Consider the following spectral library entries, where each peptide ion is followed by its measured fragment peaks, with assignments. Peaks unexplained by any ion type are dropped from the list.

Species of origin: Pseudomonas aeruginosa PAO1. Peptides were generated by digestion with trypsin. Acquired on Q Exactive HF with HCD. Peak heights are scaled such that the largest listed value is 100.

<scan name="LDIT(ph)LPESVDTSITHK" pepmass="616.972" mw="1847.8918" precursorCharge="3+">
<mass_to_charge>110.071 129.102 130.086 147.113 199.107 201.123 227.102 229.118 284.171 314.134 343.695 385.218 401.208 425.239 528.229 538.323 584.311 585.337 598.300 607.306 636.299 663.848 686.384 705.367 761.908 783.402 801.408 810.888 819.423 851.448 900.477 987.512 1116.549 1213.602</mass_to_charge>
<ab>16.0 10.3 15.2 13.3 10.4 32.1 16.7 36.2 11.4 14.0 16.6 16.7 14.5 53.9 13.1 43.0 11.0 30.9 21.1 98.6 13.9 23.3 38.3 43.9 19.6 10.3 100.0 10.4 19.3 21.8 18.0 23.8 11.8 50.1</ab>
<assignment>"imm. H" "y1-H2O" "y1-NH3" "y1" "internal-PE-CO" "a2" "internal-PE" "b2" "y2" "internal-PES" "y6++" "y3" "y7++" "b4-H3PO4" "internal-PESVD" "b5-H3PO4" "prec-H3PO4+++" "y5" "y11-H2O++" "y11++" "b5" "y12++" "y6" "y13-H3PO4++" "y14-H3PO4++" "y7-H2O" "y7" "y14++" "y15-H3PO4++" "b8-H3PO4" "y8" "y9" "y10" "y11"</assignment>
</scan>
Estimated probability: 99%

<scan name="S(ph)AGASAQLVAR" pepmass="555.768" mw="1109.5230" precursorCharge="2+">
<mass_to_charge>129.066 131.082 141.066 158.092 159.077 175.119 185.165 198.087 213.160 216.098 239.042 246.156 268.069 269.124 287.135 296.064 345.224 356.156 367.101 372.722 427.193 427.746 458.308 506.780 569.343 586.366 657.404 668.336 744.436 767.406 815.473 872.494 943.533</mass_to_charge>
<ab>5.0 2.9 14.1 2.9 3.4 17.8 8.3 100.0 4.1 2.5 11.3 17.9 3.3 25.6 2.6 17.7 13.4 10.8 2.8 2.6 7.0 4.7 18.9 77.5 3.6 29.5 37.5 5.8 83.5 3.1 73.7 26.6 6.1</ab>
<assignment>"internal-AG" "internal-AS-CO" "b2-H3PO4" "y1-NH3" "internal-AS" "y1" "internal-LV-CO" "b3-H3PO4" "internal-LV" "internal-GAS" "b2" "y2" "a3" "b4-H3PO4" "internal-SAQ" "b3" "y3" "b5-H3PO4" "b4" "y7++" "b6-H3PO4" "y9-H2O++" "y4" "prec-H3PO4++" "y5-NH3" "y5" "y6" "b8-H3PO4" "y7" "b9-H3PO4" "y8" "y9" "y10"</assignment>
</scan>
Estimated probability: 99%